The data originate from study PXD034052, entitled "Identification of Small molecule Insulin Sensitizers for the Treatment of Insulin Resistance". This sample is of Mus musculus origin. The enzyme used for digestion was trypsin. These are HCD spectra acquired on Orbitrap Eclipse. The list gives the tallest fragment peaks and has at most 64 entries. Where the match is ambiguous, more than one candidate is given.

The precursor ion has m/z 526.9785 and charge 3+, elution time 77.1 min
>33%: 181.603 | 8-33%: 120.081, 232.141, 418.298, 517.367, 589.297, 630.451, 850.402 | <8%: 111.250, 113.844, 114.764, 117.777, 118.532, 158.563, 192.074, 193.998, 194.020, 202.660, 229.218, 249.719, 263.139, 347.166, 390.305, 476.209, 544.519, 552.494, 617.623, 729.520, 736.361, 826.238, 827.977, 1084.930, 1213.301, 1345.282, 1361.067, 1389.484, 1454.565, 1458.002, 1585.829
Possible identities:
1. (tmtpro)-IVLVNFLEDGR - 99%
Modified residues: a TMTpro tag on the N-terminus; Theoretical neutral mass: 1577.9102 Da; Explained intensity: 39%; Cleavages seen: 9 of 10; Protein match: Gem-associated protein 6 (Gemin6, Q9CX53); Residues: 43-53; Species: Mus musculus; Observed mass: 1577.914 Da; Residues whose order the peaks leave open: G10-R11
Explained peaks: 232.14 y2+, 347.17 y3+, 476.21 y4+, 589.30 y5+, 736.36 y6+, 850.40 y7+, 418.30 b1+, 517.37 b2+, 630.45 b3+, 729.52 b4+, 390.31 a1+, 120.08 Imm-F